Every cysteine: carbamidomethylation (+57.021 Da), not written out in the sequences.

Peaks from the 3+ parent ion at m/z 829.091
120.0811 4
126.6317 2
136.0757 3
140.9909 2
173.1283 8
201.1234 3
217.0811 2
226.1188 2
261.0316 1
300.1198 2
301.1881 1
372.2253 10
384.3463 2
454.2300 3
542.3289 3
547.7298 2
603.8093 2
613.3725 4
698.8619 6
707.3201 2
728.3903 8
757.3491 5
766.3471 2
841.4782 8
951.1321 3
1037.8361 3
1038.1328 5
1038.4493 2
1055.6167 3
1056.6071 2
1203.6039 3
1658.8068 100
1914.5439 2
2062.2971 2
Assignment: DTTSAVIHSENFQTLLDAGLPQK (prob. 90%)
Chemical formula: C108H173N29O38 | Calculated mass: 2484.2496 Da | Bonds covered: 8 of 22 | Protein: Heterogeneous nuclear ribonucleoprotein Q (SYNCRIP, O60506) | Protein positions: 16-38 | Precursor neutral mass: 2484.251 Da | Specificity: one end was not made by the enzyme
Peak annotations: 372.23 y3, 728.39 y7, 841.48 y8, 757.35 b14-H2O 2+, 613.37 y6, 120.08 imm. F, 542.33 y5, 1055.62 y10, 766.35 b14 2+, 300.12 b3-H2O, 707.32 b13-NH3 2+, 217.08 b2

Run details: This sample is of Homo sapiens origin. Experimental condition: strain: HEK293T; material: cell lysate immunoprecipitate; genotype: overexpression of tagged ZMYND8, ubiquitin and SPOP. The peptides result from digestion with trypsin. Acquired on LTQ Orbitrap Elite. Charge deconvolution was applied to those fragments whose charge was readable.